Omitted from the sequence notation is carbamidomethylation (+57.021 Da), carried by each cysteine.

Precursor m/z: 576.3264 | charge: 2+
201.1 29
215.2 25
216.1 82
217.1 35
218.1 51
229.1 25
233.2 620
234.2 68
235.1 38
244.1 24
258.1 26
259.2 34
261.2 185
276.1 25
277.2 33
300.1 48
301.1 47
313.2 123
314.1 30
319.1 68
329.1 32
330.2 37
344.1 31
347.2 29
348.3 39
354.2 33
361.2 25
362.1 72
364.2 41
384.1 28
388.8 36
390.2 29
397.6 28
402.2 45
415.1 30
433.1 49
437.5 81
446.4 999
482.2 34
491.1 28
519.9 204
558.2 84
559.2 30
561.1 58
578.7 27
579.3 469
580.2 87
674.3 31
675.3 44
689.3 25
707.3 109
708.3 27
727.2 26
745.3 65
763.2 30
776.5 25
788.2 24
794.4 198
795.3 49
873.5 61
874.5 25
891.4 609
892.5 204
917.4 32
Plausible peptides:
1) IFPSKPYTAK (0.99)
Modified residues: none; Calculated monoisotopic mass: 1150.6386 Da; Species: Bacillus subtilis; Precursor neutral mass: 1150.638 Da
Ion assignments: 218.1 y2; 319.1 y3; 482.2 y4; 579.3 y5; 707.3 y6; 794.4 y7; 891.4 y8; 446.4 y8²⁺; 519.9 y9²⁺; 261.2 b2; 201.1 y2-NH3; 689.3 y6-H2O; 873.5 y8-H2O; 437.5 y8-H2O²⁺; 917.4 b8-NH3; 233.2 a2; 330.2 a3; 580.2 y5 M+1; 708.3 y6 M+1; 795.3 y7 M+1; 892.5 y8 M+1

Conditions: Taxonomy: Bacillus subtilis subsp. subtilis NCIB 3610 = ATCC 6051 = DSM 10. Experimental condition: strain: NCIB 3610; material: pellicle biofilm cells; time: 28 h. The peptides result from digestion with trypsin. Peptide fragmentation: HCD. Fragment m/z values are accurate only to about 0.5.